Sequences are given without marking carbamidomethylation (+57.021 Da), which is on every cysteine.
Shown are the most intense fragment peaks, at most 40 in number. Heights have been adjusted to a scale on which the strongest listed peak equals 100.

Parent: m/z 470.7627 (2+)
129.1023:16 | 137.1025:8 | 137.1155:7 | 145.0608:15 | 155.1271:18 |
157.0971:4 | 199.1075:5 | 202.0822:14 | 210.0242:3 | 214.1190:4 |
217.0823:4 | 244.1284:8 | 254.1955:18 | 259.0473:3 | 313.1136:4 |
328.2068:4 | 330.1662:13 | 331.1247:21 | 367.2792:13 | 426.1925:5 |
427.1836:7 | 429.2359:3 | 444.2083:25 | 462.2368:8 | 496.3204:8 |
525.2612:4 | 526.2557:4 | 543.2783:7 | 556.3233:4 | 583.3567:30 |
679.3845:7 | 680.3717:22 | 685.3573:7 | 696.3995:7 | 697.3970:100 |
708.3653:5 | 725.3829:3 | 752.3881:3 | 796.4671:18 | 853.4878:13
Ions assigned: y1 = 155.13 | y2 = 254.20 | y3 = 367.28 | y4 = 496.32 | y5 = 583.36 | y6 = 697.40 | y7 = 796.47 | y8 = 853.49 | b2 = 145.06 | b3 = 244.13 | y1-H2O = 137.12 | y6-H2O = 679.38 | y6-NH3 = 680.37 | int. GV-CO = 129.10 | int. GV = 157.10 | int. NS = 202.08 | int. VN = 214.12 | int. SE = 217.08 | int. NSE-H2O = 313.11 | int. SEL = 330.17 | int. NSE = 331.12 | int. SELV = 429.24 | int. NSEL = 444.21
Top hit: SGVNSELVK[Label:13C(6)15N(2)] (confidence 99%)
Modified residues: a heavy SILAC label on K9
Molecular formula: C33[13C]6H69N9[15N]2O15
Calculated monoisotopic mass: 939.5117 Da
Error: -0.9 ppm
Bond coverage: 8 of 8
Species: Homo sapiens
Precursor neutral mass: 939.511 Da
Residues whose order the peaks leave open: none

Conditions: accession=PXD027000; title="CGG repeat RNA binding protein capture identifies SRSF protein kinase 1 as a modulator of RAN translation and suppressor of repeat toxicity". Species of origin: Homo sapiens. Triplex SILAC HEK293T, PP7-tagged RNA baits captured with PCP-3xFLAG on M2 FLAG beads; on-bead DTT reduction and trypsin digestion; 50 cm PepMap C18 nano-LC, 180 min gradient; Orbitrap Fusion. Conditions of this sample: strain: HEK293T; material: cells; extract: FLAG pull-down of PP7-tagged RNA. Proteins were proteolysed with trypsin. These are HCD spectra acquired on Orbitrap Fusion.